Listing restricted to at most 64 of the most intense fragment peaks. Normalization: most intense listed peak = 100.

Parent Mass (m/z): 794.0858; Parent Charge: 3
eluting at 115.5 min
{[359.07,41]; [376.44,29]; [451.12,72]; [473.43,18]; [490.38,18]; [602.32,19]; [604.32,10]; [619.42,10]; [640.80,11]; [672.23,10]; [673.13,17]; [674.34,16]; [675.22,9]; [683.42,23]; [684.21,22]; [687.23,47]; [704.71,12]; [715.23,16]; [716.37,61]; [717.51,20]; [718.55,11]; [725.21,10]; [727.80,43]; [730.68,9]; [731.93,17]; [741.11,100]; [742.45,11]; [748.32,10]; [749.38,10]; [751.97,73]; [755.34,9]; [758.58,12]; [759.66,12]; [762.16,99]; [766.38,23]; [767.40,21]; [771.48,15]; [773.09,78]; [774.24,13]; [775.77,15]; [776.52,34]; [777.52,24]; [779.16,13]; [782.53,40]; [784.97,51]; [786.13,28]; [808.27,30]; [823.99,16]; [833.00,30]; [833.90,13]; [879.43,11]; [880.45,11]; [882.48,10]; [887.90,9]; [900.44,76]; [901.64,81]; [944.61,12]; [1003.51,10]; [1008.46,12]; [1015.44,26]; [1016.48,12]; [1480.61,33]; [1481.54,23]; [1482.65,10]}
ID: SLYESWLEK(tmt)DPSPENK(tmt)
Confidence in the match: 0.99
Also possible: none in contention
Mods: a TMT 6/10/11-plex tag on K9 and a TMT 6/10/11-plex tag on K16; Formula: C102[13C]8H168N22[15N]2O34; Theoretical neutral mass: 2379.2364 Da; Error: -0.3 ppm; Intensity explained: 43%; Backbone bonds with an ion: 12 of 15; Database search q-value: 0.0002; From protein: N-acetylated-alpha-linked acidic dipeptidase 2 (Naalad2, Q9CZR2); Protein positions: 482-497; Neutral mass: 2379.236 Da; Order taken from the database: S1-L2, S5-W6, P11-S12
Peak assignments: 376.44 y(1); 490.38 y(2); 602.32 y(3)-NH3; 619.42 y(3); 673.13 y(13)^3; 683.42 b(9)^2; 687.23 y(8)^2; 716.37 y(4); 717.51 y(4) isotope; 727.80 y(14)^3; 731.93 b(10)-H2O^2; 741.11 b(10)^2; 748.32 b(6)-H2O; 766.38 b(6); 808.27 y(10)^2; 823.99 b(12)-H2O^2; 833.00 b(12)^2; 879.43 b(7); 882.48 y(6)-H2O; 900.44 y(6); 944.61 y(12)^2; 1008.46 b(8); 1015.44 y(7); 1016.48 y(7) isotope; 1480.61 b(10); 1481.54 b(10) isotope

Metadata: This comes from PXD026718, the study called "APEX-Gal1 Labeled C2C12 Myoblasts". The biological source of the sample is Mus musculus. Sample details: strain: C2C12; material: myoblast cells; treatment: APEX-galectin-1 proximity labeling; extract: streptavidin enrichment of biotinylated proteins. Cleavage enzyme: trypsin. Instrument: Orbitrap Fusion (fragmentation by CID). Low-resolution MS/MS; allow 0.5 m/z on fragment masses.